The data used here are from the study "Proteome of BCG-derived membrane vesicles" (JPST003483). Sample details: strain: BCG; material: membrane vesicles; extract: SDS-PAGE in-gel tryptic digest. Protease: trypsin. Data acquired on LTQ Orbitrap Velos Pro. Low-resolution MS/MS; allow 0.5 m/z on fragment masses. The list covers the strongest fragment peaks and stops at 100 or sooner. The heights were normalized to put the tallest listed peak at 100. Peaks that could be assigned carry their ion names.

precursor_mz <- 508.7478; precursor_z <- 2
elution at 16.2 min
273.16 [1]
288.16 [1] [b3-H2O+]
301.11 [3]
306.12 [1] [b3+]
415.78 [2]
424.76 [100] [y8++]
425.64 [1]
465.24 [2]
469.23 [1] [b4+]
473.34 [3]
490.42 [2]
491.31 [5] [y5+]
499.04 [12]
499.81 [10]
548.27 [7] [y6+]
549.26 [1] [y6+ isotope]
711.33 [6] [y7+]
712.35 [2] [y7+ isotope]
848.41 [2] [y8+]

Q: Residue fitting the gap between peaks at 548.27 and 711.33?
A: Difference 163.06, in line with tyrosine (Y) (residue mass 163.06).

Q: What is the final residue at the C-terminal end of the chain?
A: It is arginine (R).

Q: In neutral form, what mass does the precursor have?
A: 1015.481 Da, calculated as (m/z − 1.00728) × 2.

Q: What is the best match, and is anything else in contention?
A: APHYGGSTAR
Posterior probability: 99%

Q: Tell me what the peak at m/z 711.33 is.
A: m/z 711.33 represents y7+, namely the last 7 residues (YGGSTAR), charge 1+.

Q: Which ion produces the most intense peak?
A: Ion: y8++. m/z: 424.76. Corresponds to the last 8 residues (HYGGSTAR), charge 2+.

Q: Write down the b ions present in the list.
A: b3 and b4.